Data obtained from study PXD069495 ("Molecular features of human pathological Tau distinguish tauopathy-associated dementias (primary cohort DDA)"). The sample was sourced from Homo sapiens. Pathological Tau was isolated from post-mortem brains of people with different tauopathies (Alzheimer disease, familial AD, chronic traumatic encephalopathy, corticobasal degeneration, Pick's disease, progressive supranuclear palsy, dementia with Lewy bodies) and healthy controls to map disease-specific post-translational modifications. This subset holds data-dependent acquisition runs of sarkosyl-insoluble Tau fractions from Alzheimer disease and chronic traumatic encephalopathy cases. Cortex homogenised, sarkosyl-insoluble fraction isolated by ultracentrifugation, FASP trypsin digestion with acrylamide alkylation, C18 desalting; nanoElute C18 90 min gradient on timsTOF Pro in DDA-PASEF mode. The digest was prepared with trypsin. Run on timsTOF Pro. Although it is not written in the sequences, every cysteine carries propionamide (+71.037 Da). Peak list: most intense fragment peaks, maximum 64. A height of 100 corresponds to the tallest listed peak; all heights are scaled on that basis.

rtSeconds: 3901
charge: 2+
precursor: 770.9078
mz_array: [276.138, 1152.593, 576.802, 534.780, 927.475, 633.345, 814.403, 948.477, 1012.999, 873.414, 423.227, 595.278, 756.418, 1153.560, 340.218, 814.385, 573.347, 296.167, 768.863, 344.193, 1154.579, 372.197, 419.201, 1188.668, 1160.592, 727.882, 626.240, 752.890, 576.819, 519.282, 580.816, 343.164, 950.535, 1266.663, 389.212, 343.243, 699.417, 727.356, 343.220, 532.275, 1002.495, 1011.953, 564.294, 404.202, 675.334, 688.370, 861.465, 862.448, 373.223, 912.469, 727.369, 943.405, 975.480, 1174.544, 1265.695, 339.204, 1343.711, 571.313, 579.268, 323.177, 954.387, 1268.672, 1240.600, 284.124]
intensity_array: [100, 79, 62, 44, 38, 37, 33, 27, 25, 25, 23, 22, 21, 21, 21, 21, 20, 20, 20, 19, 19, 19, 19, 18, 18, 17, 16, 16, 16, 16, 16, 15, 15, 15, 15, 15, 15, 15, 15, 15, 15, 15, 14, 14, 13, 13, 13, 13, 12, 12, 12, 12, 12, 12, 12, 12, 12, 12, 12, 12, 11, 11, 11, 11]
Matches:
  FQIPQISYASTSAK, 0.85
Modified residues: none; Chemical formula: C70H109N17O22; Calculated monoisotopic mass: 1539.7933 Da; Matched intensity: 35%; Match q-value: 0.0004; Termini: one end was not made by the enzyme
Annotation:
mz,ion
564.294,y6
727.356,y7 +Y
814.403,y8 +S
927.475,y9 +I
1152.593,y11 +PQ
576.802,y11^2+
1265.695,y12 +I
633.345,y12^2+
276.138,b2 +FQ
389.212,b3 +I
688.370,y13-18^2+
372.197,b3-17
339.204,int. QIP